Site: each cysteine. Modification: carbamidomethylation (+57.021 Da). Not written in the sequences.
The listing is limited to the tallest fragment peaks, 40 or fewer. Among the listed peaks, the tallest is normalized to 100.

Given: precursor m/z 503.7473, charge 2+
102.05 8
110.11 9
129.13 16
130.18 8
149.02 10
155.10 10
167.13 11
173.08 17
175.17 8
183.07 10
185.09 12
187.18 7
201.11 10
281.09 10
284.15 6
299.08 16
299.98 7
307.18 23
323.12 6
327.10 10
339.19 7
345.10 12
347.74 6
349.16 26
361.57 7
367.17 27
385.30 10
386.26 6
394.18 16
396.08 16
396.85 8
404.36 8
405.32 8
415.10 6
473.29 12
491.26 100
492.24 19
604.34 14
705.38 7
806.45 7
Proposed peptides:
1) EATTIPSCK: 0.99
Mass error: -0.0 ppm | Bond coverage: 6 of 8 | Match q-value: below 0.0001 | Protein match: Nascent polypeptide-associated complex subunit alpha, muscle-specific form (Naca, P70670)
Peak identities:
102.05 8 a1
110.11 9 ?
129.13 16 y1-H2O
130.18 8 ?
149.02 10 ?
155.10 10 ?
167.13 11 ?
173.08 17 a2
175.17 8 ?
183.07 10 b2-H2O
185.09 12 ?
187.18 7 ?
201.11 10 b2
281.09 10 ?
284.15 6 b3-H2O
299.08 16 ?
299.98 7 ?
307.18 23 y2
323.12 6 ?
327.10 10 ?
339.19 7 ?
345.10 12 ?
347.74 6 ?
349.16 26 ?
361.57 7 ?
367.17 27 ?
385.30 10 ?
386.26 6 ?
394.18 16 y3
396.08 16 ?
396.85 8 ?
404.36 8 ?
405.32 8 ?
415.10 6 ?
473.29 12 y4-H2O
491.26 100 y4
492.24 19 y4 isotope
604.34 14 y5
705.38 7 y6
806.45 7 y7

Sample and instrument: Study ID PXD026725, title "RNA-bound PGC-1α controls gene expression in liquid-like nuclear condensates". The sample under study is from Mus musculus. Cleavage enzyme: trypsin. Low-resolution MS/MS; allow 0.5 m/z on fragment masses.